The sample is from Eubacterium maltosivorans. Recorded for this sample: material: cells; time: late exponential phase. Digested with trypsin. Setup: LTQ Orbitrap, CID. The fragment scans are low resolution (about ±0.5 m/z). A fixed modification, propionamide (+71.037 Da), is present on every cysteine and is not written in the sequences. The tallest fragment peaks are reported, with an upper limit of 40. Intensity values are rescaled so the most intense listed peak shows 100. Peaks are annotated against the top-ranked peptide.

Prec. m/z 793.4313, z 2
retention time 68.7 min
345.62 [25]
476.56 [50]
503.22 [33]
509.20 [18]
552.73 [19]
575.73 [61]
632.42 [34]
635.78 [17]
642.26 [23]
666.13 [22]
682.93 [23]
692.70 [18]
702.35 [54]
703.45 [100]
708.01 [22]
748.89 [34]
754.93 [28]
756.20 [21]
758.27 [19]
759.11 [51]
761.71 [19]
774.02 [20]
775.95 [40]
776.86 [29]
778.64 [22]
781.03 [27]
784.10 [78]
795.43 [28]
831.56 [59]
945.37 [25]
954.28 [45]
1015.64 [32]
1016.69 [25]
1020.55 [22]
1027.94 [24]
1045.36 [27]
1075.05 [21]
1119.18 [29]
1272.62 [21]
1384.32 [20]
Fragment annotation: 503.22 -> y5; 632.42 -> y6 +E; 703.45 -> y7 +A; 831.56 -> y8 +K; 1015.64 -> y10 +AL; 1272.62 -> y13 +AAD; 758.27 -> y15^2 +LE; 642.26 -> b7; 954.28 -> b10 +LKA; 784.10 -> p-H2O^2; 1016.69 -> y10+i
Leading candidate: ALEAADALKAEGISAR
Match confidence: secure, 99%
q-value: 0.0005
Source protein: Transketolase (CPZ25_010840, A0A4P9CAR2)
Position in protein: 203-218
Species: Eubacterium maltosivorans
Neutral mass: 1584.848 Da
Residues the ladder does not order: L2-E3, A4-D6, G12-R16